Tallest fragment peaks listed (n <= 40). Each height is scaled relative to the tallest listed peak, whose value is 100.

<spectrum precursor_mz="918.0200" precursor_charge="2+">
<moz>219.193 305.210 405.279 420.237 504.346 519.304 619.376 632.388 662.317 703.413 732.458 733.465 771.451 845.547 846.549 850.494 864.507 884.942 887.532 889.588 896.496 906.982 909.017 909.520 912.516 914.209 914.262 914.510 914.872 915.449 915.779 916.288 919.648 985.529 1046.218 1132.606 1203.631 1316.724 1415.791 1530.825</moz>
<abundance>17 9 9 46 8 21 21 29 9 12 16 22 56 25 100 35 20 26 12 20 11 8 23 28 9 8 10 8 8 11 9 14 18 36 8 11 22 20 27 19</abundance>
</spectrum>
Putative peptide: [iTRAQ8plex]-DVIAFPLLRPDSST - 0.99
Modifications: an iTRAQ 8-plex tag on the N-terminus | Molecular formula: C76[13C]7H135N20[15N]O25 | Precursor error: +6.1 ppm | Matched intensity: 45% | Bonds covered: 7 of 13 | Neutral mass: 1834.025 Da | Stretches of unproven order: P6-L8, R9-D11, S12-T14
Marked peaks: 662.317 y6, 985.529 y9 +PLL, 1132.606 y10 +F, 1203.631 y11 +A, 1316.724 y12 +I, 1415.791 y13 +V, 420.237 b1 +[iTRAQ8plex]-D, 519.304 b2 +V, 632.388 b3 +I, 850.494 b5 +AF, 771.451 b11++, 909.017 precursor-H2O++, 305.210 tag ion, 909.520 precursor-H2O++ M+1

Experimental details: This sample is of Phaeodactylum tricornutum origin. Sample conditions: material: cells. The digestion used trypsin. The peptides were measured on LTQ Orbitrap Velos.